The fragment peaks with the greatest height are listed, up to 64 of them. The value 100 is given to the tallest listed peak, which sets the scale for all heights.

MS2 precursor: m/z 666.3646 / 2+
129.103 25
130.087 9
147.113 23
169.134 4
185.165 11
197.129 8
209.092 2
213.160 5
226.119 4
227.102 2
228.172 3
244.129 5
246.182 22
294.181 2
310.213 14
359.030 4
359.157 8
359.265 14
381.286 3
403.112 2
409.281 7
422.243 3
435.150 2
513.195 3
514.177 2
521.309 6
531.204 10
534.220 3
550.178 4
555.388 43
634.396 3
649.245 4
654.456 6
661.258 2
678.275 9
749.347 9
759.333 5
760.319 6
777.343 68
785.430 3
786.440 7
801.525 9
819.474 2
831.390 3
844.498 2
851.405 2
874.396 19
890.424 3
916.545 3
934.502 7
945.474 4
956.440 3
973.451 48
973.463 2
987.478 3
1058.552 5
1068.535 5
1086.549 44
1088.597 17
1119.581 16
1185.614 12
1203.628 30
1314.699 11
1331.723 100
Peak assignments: 147.11 y1, 246.18 y2, 359.27 y3, 555.39 y5, 654.46 y6, 801.53 y7, 916.55 y8, 1088.60 y10, 1203.63 y11, 244.13 b2, 359.16 b3, 531.20 b5, 678.28 b6, 777.34 b7, 874.40 b8, 973.46 b9, 1086.55 b10, 1185.61 b11, 129.10 y1-H2O, 130.09 y1-NH3, 228.17 y2-H2O, 226.12 b2-H2O, 227.10 b2-NH3, 513.20 b5-H2O, 514.18 b5-NH3, 759.33 b7-H2O, 760.32 b7-NH3, 956.44 b9-NH3, 1068.54 b10-H2O, 749.35 a7, 945.47 a9, 1058.55 a10, 1331.72 precursor, 169.13 internal VP-CO, 185.17 internal VL-CO, 197.13 internal VP, 213.16 internal VL, 310.21 internal PVL, 403.11 internal DN(deam)GD, 409.28 internal VPVL, 435.15 internal N(deam)GDF
Peptide call: KDN(deam)GDFVPVLVK
Confidence: high
Alternative assignments: nothing close
Modifications: deamidation on N3; Elemental formula: C61H98N14O19; Calculated mass: 1330.7133 Da; Matched intensity: 80%; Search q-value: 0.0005; Protein: 10 kDa heat shock protein, mitochondrial (Hsp10, A0A7G9U7K3); Order taken from the database: none

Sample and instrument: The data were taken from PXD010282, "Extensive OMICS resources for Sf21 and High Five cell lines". The study's record names Spodoptera frugiperda and Trichoplusia ni. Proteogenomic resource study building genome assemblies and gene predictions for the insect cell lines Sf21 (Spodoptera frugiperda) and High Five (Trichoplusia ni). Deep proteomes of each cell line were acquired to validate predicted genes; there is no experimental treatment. Recorded for this sample: strain: High Five; material: cells; extract: tryptic peptides, high pH reversed-phase prefractionated; method: MaxQuant Andromeda peak list, HCD FTMS. The digesting enzyme was trypsin. Fragment m/z values are singly charged equivalents where a charge could be assigned, and as recorded otherwise.